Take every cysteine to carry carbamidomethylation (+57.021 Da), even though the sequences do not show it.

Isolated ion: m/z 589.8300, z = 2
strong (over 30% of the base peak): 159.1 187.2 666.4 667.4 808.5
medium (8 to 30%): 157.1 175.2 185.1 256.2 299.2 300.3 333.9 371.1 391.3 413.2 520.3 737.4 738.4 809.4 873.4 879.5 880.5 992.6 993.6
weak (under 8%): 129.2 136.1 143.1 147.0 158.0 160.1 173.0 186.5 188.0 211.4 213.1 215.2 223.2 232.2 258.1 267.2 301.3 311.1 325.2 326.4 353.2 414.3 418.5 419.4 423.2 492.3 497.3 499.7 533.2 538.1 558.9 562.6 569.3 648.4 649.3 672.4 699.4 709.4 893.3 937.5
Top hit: SVLAAAPGVHEK
Assignment confidence: 99%
Theoretical neutral mass: 1177.6455 Da
Matched intensity: 58%
Cleavages seen: 8 of 11
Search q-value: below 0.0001
Taxon: Mycolicibacterium smegmatis
Order not shown by the fragments: S1-V2, G8-V9, H10-E11
Fragment annotation: 129.2 (y(1)-H2O+), 147.0 (y(1)+), 159.1 (a(2)+), 187.2 (b(2)+), 258.1 (y(2)-H2O+), 300.3 (b(3)+), 333.9 (y(6)++), 353.2 (b(4)-H2O+), 413.2 (y(3)+), 569.3 (y(5)+), 648.4 (y(6)-H2O+), 666.4 (y(6)+), 737.4 (y(7)+), 738.4 (y(7)+ isotope), 808.5 (y(8)+), 809.4 (y(8)+ isotope), 879.5 (y(9)+), 880.5 (y(9)+ isotope), 992.6 (y(10)+)

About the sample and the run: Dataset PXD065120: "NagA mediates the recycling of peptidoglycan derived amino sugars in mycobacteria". organism=Mycolicibacterium smegmatis. Conditions of this sample: material: whole cells; medium: Middlebrook 7H9; time: mid-exponential phase (OD600 0.8); genotype: wild type. Proteolysis was carried out with trypsin. The mass spectrometer used for acquisition was Orbitrap Fusion. MS2 resolution: low (0.5 m/z tolerance).